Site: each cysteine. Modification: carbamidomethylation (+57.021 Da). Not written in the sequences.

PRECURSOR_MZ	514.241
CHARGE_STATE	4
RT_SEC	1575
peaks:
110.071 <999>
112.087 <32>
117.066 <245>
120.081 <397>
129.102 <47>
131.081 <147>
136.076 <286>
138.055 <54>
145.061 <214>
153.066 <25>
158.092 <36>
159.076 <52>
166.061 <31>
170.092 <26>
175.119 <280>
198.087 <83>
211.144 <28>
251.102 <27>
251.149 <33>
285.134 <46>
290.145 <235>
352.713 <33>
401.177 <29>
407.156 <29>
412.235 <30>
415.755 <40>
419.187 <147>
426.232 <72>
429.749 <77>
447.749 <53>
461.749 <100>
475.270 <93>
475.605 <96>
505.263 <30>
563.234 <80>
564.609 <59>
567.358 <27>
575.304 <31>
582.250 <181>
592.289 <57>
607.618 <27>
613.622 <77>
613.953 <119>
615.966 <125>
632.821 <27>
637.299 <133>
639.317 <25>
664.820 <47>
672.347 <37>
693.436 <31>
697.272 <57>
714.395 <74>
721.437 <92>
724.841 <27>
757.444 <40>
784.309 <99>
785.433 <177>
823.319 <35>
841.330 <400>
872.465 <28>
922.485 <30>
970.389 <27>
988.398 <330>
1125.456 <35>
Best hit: GSAM(+15.99)SRPIIHFGSDYEDR [99%]
PTMs: oxidation on M4
Calculated monoisotopic mass: 2052.9323 Da
Matched intensity: 75%
Bond coverage: 13 of 17
Protein match: Major prion protein (PRNP, P04156)
Location: 131-148
Order taken from the database: G1-S2, S5-R6, P7-I9
Assigned peaks: [(110.071, "imm(H)"), (112.087, "imm(R-NH3)"), (117.066, "a2"), (120.081, "imm(F)"), (131.081, "int SA-CO"), (136.076, "imm(Y)"), (145.061, "b2"), (158.092, "y1-NH3"), (159.076, "int SA"), (175.119, "y1"), (198.087, "b3-H2O"), (211.144, "int PI"), (251.149, "int IH"), (285.134, "int HF"), (290.145, "y2"), (401.177, "y3-H2O"), (407.156, "int FGSD"), (419.187, "y3"), (563.234, "y9++"), (564.609, "y14+++"), (582.250, "y4"), (613.622, "y15+++"), (613.953, "y15+++ iso1"), (637.299, "y16+++"), (639.317, "b7-CH4SO"), (697.272, "y5"), (724.841, "y12++"), (784.309, "y6"), (823.319, "y7-H2O"), (841.330, "y7"), (970.389, "y8-H2O"), (988.398, "y8"), (1125.456, "y9")]

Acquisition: The sample comes from Homo sapiens. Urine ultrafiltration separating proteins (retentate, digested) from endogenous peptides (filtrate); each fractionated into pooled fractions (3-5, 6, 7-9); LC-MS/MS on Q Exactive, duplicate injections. Sample details: material: urine; clinical group: healthy; extract: protein fraction (ultrafiltration retentate, digested); fraction: fraction 7-9; method: LC-MS/MS, Q Exactive. How were the ions fragmented? By HCD.